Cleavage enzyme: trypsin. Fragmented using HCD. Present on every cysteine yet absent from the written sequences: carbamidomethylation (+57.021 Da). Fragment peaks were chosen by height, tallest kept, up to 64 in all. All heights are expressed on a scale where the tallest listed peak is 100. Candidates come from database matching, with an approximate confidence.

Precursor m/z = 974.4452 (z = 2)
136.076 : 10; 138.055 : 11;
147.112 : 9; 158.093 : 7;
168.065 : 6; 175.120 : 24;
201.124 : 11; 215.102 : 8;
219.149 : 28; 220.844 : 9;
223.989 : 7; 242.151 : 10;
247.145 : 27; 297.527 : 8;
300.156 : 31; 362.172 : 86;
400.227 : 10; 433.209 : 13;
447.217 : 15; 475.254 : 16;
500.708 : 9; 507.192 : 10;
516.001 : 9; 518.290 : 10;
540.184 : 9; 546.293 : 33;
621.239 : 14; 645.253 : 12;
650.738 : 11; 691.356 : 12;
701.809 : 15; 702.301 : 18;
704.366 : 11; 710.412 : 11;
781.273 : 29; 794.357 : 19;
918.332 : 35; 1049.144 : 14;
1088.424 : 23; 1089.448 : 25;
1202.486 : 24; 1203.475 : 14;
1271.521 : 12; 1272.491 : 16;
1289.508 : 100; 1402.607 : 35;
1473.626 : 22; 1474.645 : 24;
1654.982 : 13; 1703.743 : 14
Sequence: FVDLAISNGLHCGGCGDR - firm, 99%
PTMs: only the fixed ones
Calculated mass: 1946.8727 Da
Matched intensity: 65%
Backbone bonds with an ion: 12 of 17
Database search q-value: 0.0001
Measured neutral mass: 1946.876 Da
Stretches of unproven order: F1-V2, G9-L10, C15-D17
Assignments:
  158.093 y1-17
  175.120 y1
  201.124 int IS
  215.102 int VD
  219.149 a2
  247.145 b2
  300.156 int DLA
  362.172 b3
  475.254 b4
  507.192 y4
  546.293 b5
  621.239 y6
  645.253 y12^2
  701.809 y13^2
  781.273 y7
  918.332 y8
  1088.424 y10
  1202.486 y11
  1271.521 y12-18
  1272.491 y12-17
  1289.508 y12
  1402.607 y13
  1473.626 y14